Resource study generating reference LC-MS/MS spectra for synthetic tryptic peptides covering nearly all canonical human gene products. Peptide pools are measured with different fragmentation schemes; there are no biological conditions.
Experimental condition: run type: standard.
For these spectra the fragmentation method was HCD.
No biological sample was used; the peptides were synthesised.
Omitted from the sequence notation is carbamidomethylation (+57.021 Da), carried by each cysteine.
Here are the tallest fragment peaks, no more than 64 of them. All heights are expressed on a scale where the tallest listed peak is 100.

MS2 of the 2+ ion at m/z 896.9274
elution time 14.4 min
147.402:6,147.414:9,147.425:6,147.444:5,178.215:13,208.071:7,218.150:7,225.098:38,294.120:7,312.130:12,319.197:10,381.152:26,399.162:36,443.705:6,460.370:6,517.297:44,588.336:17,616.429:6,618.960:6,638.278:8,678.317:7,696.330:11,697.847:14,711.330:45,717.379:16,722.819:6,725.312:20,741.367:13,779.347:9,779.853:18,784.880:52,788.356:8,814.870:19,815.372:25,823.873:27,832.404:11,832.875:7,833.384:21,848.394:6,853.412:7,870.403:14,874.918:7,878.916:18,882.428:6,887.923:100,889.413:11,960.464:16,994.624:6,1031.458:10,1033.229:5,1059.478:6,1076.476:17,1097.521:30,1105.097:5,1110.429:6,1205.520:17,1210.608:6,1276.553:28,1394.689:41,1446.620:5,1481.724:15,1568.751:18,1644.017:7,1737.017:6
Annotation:
ion	m/z
y2	218.150
b2	225.098
b3-H2O	294.120
b3	312.130
y3	319.197
b4-H2O	381.152
b4	399.162
y5	517.297
y6	588.336
b7-H2O	678.317
b7	696.330
y13++	697.847
y7	717.379
y14++	741.367
b15-H2O++	779.347
y15++	784.880
b15++	788.356
b16-H2O++	814.870
b8-H2O	815.372
b16++	823.873
y8	832.404
b8	833.384
y16++	853.412
p-H2O++	887.923
y9	960.464
b10	1076.476
y10	1097.521
b11	1205.520
y11	1210.608
b12	1276.553
y13	1394.689
y14	1481.724
y15	1568.751
Proposed sequence: SHSSPSLHQDEAPTTAK
Estimated confidence: very strong, 99%
Alternative assignments: -
Monoisotopic mass: 1791.8388 Da | Share of listed intensity explained: 71% | Cleavages seen: 14 of 16 | Neutral mass: 1791.840 Da